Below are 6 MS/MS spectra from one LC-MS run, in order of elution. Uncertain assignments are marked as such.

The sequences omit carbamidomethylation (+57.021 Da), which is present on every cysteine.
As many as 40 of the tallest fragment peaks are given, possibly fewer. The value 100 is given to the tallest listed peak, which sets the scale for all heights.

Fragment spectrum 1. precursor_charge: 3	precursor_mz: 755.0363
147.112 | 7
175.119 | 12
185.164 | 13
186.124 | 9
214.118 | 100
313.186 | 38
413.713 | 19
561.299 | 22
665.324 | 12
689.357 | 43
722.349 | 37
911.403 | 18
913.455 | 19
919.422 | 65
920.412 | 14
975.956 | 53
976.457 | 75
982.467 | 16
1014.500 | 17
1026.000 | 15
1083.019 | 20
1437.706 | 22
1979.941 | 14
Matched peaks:
m/z 214.118: b2
m/z 976.457: y17 2+ isotope
m/z 919.422: y16 2+
m/z 975.956: y17 2+
m/z 689.357: y6
m/z 313.186: b3
m/z 561.299: y5
m/z 1437.706: b13
m/z 913.455: y8
m/z 413.713: y7 2+
m/z 1014.500: y9
m/z 175.119: y1
m/z 186.124: a2
Leading candidate: VNVLNQEISETTSHQSEGIR and a sodium ion in place of a proton (+21.982 Da), position not fixed by the fragments
Posterior probability: 40%
Runners-up: anything else (60%)
Precursor neutral mass: 2262.087 Da

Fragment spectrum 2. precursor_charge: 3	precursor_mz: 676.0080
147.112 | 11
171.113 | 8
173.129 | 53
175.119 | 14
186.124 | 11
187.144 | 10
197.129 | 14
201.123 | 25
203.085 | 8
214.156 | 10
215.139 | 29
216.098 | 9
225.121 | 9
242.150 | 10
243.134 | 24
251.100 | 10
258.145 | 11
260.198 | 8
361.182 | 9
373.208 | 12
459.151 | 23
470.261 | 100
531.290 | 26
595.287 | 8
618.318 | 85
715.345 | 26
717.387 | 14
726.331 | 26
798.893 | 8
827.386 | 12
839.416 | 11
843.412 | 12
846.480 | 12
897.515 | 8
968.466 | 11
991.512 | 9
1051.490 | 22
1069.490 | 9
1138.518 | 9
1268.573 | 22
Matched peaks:
m/z 618.318: y6
m/z 215.139: a2
m/z 531.290: y5
m/z 243.134: b2
m/z 1268.573: y12
m/z 175.119: y1
m/z 717.387: y7
m/z 258.145: internal SAV
m/z 839.416: y16-H2O 2+
m/z 242.150: internal GIA
m/z 225.121: b2-H2O
m/z 361.182: y3
m/z 798.893: y15 2+
Leading candidate: IESVSLKYDDSAVSGIADR with an M+1 precursor
Posterior probability: 90%
Runners-up: n/a
Theoretical neutral mass: 2024.0062 Da
Intensity explained: 37%
Cleavages seen: 8 of 18
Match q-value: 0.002
Organism: Bdellovibrio bacteriovorus
Precursor neutral mass: 2025.002 Da (M+1 peak)
Order taken from the database: I1-E2, S3-V4, S5-K7, Y8-A12, G15-I16, A17-D18

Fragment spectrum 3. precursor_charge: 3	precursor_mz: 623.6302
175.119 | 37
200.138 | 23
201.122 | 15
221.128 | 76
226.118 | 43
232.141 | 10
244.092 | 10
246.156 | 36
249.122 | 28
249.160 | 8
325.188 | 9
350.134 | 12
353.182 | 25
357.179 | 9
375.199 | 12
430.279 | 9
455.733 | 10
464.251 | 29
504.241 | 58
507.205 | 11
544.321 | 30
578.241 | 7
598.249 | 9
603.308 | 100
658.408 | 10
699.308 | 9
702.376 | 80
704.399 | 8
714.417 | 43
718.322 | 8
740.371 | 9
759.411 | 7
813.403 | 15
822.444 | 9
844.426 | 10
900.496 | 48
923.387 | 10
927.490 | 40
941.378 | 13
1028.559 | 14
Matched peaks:
m/z 603.308: y5
m/z 702.376: y6
m/z 221.128: a2
m/z 504.241: y4
m/z 226.118: internal PQ
m/z 927.490: y8
m/z 175.119: y1
m/z 246.156: y2
m/z 464.251: y8 2+
m/z 249.122: b2
m/z 813.403: y7-NH3
m/z 941.378: b8
m/z 350.134: internal GEY
m/z 375.199: y3
m/z 507.205: internal YLDD
m/z 923.387: b8-H2O
m/z 455.733: y8-NH3 2+
m/z 598.249: b5
m/z 325.188: internal PQV
Leading candidate: TFGEYLDDPQVVEEAR with an M+1 precursor
Posterior probability: 99%
Runners-up: n/a
Theoretical neutral mass: 1866.8636 Da
Intensity explained: 66%
Cleavages seen: 9 of 15
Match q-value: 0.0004
Organism: Bdellovibrio bacteriovorus
Precursor neutral mass: 1867.869 Da (M+1 peak)
Order taken from the database: T1-F2, G3-Y5, L6-D8, P9-Q10

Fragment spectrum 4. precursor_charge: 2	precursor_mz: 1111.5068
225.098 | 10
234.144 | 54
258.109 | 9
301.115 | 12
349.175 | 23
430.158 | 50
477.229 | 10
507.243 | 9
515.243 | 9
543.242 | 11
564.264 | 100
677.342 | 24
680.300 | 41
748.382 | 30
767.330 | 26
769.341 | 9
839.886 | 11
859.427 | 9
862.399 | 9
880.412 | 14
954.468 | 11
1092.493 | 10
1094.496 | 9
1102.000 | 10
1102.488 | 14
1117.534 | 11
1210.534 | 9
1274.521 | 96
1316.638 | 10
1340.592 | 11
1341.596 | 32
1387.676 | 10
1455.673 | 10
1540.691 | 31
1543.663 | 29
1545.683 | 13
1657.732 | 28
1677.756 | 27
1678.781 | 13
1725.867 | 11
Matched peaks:
m/z 564.264: y5
m/z 234.144: y2
m/z 430.158: b4
m/z 680.300: b6
m/z 1341.596: y12 isotope
m/z 1540.691: y14
m/z 748.382: y7
m/z 1543.663: b14
m/z 1677.756: y15
m/z 767.330: b7
m/z 677.342: y6
m/z 349.175: y3
m/z 880.412: b8
m/z 301.115: b3
m/z 1340.592: y12
m/z 543.242: b5
m/z 1102.000: p-NH3 2+
m/z 477.229: y4
m/z 225.098: internal HS
m/z 862.399: b8-H2O
m/z 258.109: internal QE
m/z 1094.496: y10
m/z 515.243: a5
m/z 859.427: y8-NH3
Leading candidate: GDQEIHSLMDSMQAISQDSK with an M+2 precursor
Posterior probability: 99%
Runners-up: n/a
Theoretical neutral mass: 2218.9834 Da
Intensity explained: 68%
Cleavages seen: 13 of 19
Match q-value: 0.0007
Organism: Bdellovibrio bacteriovorus
Precursor neutral mass: 2220.999 Da (M+2 peak)
Order taken from the database: G1-Q3, M9-D10, S11-Q13, S19-K20

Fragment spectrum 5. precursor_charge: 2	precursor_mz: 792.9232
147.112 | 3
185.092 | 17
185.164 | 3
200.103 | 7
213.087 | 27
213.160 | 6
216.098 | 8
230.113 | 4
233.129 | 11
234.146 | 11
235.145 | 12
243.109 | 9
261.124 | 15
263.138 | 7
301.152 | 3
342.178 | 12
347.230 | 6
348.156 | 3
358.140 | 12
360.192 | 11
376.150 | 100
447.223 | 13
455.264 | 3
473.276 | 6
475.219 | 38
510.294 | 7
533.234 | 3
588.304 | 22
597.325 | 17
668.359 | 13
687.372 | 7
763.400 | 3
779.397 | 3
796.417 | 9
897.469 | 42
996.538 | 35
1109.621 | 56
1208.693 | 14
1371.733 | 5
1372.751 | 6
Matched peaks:
m/z 376.150: b3
m/z 1109.621: y10
m/z 897.469: y8
m/z 475.219: b4
m/z 996.538: y9
m/z 213.087: b2
m/z 588.304: b5
m/z 597.325: y5
m/z 185.092: a2
m/z 261.124: internal PY
m/z 1208.693: y11
m/z 668.359: y6
m/z 447.223: a4
m/z 358.140: b3-H2O
m/z 235.145: internal YV-CO
m/z 234.146: y2
m/z 360.192: internal PYV
m/z 233.129: internal PY-CO
m/z 796.417: y7
m/z 510.294: y4
m/z 263.138: internal YV
m/z 200.103: internal QA
m/z 687.372: b6
m/z 347.230: y3
m/z 213.160: internal VL
m/z 473.276: internal PYVL
m/z 230.113: internal TQ
m/z 185.164: internal VL-CO
m/z 147.112: y1
m/z 348.156: a3
m/z 779.397: y7-NH3
m/z 301.152: internal TQA
Leading candidate: DPYVLVTQASYLSK with an M+1 precursor
Posterior probability: 99%
Runners-up: n/a
Theoretical neutral mass: 1582.8243 Da
Intensity explained: 92%
Cleavages seen: 12 of 13
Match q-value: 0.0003
Organism: Bdellovibrio bacteriovorus
Precursor neutral mass: 1583.832 Da (M+1 peak)
Order taken from the database: D1-P2

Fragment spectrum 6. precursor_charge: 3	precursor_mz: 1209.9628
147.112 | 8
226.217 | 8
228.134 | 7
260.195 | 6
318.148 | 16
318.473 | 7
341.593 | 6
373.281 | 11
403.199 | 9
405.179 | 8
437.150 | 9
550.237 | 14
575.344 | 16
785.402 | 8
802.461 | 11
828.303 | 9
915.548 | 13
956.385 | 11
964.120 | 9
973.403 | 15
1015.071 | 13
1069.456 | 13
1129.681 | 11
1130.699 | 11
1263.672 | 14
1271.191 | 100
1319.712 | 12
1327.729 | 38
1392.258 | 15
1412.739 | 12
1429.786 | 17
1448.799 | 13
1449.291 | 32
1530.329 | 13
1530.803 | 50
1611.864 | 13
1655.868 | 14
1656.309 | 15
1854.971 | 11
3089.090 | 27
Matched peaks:
m/z 1271.191: y23 2+
m/z 1327.729: y24 2+
m/z 1449.291: y26 2+ isotope
m/z 1429.786: y13
m/z 575.344: y5
m/z 318.148: b3
m/z 973.403: b8
m/z 550.237: b5-H2O
m/z 1530.329: y27 2+
m/z 915.548: y8
m/z 1611.864: y28 2+
m/z 1069.456: b9-NH3
m/z 1448.799: y26 2+
m/z 1412.739: y13-NH3
m/z 373.281: y3
m/z 1129.681: y10
m/z 802.461: y7
m/z 956.385: b8-NH3
m/z 147.112: y1
m/z 405.179: b4
m/z 228.134: internal LN
m/z 260.195: y2
Leading candidate: IGM(ox)SYYNQLPSTIDRDLTLANDTILNLSDLIK with an M+1 precursor
Posterior probability: 90%
Runners-up: n/a
Theoretical neutral mass: 3625.8549 Da
Intensity explained: 62%
Cleavages seen: 14 of 31
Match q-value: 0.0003
Organism: Bdellovibrio bacteriovorus
Precursor neutral mass: 3626.867 Da (M+1 peak)
Order taken from the database: I1-M3, N7-Q8, P10-L19, A20-D22, T23-I24, N26-L27, S28-D29

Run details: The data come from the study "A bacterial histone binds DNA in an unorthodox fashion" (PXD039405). The sample: organism: Bdellovibrio bacteriovorus; material: cells; extract: whole cell extract; method: Q Exactive, HCD, 120 min gradient. Proteins were proteolysed with trypsin. Spectra were acquired by HCD fragmentation.